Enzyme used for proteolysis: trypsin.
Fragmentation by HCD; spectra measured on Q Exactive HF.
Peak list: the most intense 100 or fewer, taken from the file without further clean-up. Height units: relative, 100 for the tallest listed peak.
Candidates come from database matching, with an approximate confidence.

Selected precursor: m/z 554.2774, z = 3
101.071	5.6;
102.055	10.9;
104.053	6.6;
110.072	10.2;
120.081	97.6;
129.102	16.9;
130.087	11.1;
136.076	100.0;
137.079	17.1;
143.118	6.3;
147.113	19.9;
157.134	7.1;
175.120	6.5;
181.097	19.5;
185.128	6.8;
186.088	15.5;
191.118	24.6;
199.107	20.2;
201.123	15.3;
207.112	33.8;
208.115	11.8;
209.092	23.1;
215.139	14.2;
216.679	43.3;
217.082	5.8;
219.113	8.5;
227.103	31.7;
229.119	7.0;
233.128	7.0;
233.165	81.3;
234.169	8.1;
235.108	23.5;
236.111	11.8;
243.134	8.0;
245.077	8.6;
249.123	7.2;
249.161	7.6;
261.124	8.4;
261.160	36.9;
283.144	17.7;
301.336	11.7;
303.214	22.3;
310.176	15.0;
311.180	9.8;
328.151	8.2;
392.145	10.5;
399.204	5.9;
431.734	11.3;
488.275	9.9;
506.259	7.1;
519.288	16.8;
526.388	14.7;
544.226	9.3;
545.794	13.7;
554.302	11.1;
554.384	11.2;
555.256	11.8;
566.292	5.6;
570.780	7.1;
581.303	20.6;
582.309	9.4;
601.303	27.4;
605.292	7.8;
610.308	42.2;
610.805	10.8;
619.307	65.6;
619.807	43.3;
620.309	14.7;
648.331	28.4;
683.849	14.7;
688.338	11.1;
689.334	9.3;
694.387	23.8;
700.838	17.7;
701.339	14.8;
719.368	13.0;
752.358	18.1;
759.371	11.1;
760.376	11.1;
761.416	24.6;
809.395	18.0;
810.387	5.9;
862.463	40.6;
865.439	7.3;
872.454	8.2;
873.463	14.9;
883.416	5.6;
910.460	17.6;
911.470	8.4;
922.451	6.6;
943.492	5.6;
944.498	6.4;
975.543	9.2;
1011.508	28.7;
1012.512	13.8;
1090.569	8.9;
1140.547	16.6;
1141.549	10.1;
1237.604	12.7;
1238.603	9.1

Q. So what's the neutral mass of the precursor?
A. Result 1659.810 Da; calc: (m/z − 1.00728) × 3.

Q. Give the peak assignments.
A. 102.055 -> imm(E) | 120.081 -> imm(F) | 129.102 -> y1-H2O | 130.087 -> y1-NH3 | 136.076 -> imm(Y) | 137.079 -> imm(Y) iso1 | 147.113 -> y1 | 199.107 -> internal PE-CO | 201.123 -> internal DI-CO | 209.092 -> internal PE-H2O | 217.082 -> internal TD | 227.103 -> internal PE | 229.119 -> internal DI | 233.128 -> internal YP-CO | 233.165 -> a2 | 234.169 -> a2 iso1 | 261.124 -> internal YP | 261.160 -> b2 | 303.214 -> y2 | 328.151 -> internal PET | 506.259 -> y8²⁺ | 544.226 -> internal PETTD | 570.780 -> y9²⁺ | 581.303 -> y4 | 582.309 -> y4 iso1 | 619.307 -> y10²⁺ | 619.807 -> y10²⁺ iso1 | 620.309 -> y10²⁺ iso2 | 694.387 -> y5 | 700.838 -> y11²⁺ | 701.339 -> y11²⁺ iso1 | 910.460 -> y7 | 911.470 -> y7 iso1 | 1011.508 -> y8 | 1012.512 -> y8 iso1 | 1140.547 -> y9 | 1141.549 -> y9 iso1 | 1237.604 -> y10 | 1238.603 -> y10 iso1

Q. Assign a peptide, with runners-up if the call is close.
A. IFYPETTDIYDRK (confident, 99%)

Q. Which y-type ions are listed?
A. y1, y2, y4, y5, y7, y8, y9, y10 and y11.